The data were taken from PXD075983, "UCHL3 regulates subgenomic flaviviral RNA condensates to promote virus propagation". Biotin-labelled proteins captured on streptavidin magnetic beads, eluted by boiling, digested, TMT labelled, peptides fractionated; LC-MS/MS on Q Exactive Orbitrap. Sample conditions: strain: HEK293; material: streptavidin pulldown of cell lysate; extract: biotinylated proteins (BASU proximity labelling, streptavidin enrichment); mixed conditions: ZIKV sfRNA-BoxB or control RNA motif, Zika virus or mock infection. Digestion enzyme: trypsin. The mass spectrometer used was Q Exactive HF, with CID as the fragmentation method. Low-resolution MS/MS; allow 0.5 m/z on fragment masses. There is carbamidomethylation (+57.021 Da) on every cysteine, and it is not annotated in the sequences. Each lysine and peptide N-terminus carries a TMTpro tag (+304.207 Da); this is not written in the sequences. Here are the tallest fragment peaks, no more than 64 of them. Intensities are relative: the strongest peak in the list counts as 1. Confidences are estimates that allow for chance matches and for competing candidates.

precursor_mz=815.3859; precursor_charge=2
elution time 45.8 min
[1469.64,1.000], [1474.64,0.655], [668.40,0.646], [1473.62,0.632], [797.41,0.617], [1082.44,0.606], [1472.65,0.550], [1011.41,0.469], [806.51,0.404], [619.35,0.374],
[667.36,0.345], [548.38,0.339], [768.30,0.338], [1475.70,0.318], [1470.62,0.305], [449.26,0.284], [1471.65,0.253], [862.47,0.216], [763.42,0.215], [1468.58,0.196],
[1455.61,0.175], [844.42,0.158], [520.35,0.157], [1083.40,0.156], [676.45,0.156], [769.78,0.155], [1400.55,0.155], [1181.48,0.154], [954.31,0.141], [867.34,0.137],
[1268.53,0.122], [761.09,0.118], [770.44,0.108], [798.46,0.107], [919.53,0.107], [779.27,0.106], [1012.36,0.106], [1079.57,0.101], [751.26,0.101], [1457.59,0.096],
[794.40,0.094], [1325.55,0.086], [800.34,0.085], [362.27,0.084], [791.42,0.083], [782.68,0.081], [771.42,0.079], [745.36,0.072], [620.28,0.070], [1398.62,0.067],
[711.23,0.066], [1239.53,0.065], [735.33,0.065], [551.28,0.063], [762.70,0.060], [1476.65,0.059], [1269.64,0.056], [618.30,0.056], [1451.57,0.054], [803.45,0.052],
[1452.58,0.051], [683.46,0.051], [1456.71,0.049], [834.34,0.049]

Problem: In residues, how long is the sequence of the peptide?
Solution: The peptide is 13 residues long.

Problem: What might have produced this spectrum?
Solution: GSVAGSVGCCSER
How sure: 99%

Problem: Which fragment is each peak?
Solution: 362.27 -> b1; 449.26 -> b2; 520.35 -> a3; 548.38 -> b3; 551.28 -> y4; 619.35 -> b4; 620.28 -> b4 isotope; 676.45 -> b5; 711.23 -> y5; 745.36 -> b6-H2O; 751.26 -> y6-NH3; 763.42 -> b6; 768.30 -> y6; 806.51 -> parent-H2O++; 844.42 -> b7-H2O; 862.47 -> b7; 867.34 -> y7; 919.53 -> b8; 954.31 -> y8; 1011.41 -> y9; 1012.36 -> y9 isotope; 1079.57 -> b9; 1082.44 -> y10; 1083.40 -> y10 isotope; 1181.48 -> y11; 1239.53 -> b10; 1268.53 -> y12; 1269.64 -> y12 isotope; 1455.61 -> b12; 1456.71 -> b12 isotope

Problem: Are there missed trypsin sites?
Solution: No site was missed.

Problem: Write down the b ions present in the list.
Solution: b1, b2, b3, b4, b5, b6, b7, b8, b9, b10 and b12.

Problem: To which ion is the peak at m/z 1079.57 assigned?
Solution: For m/z 1079.57, the assignment is b9: the first 9 residues (GSVAGSVGC), charge 1+.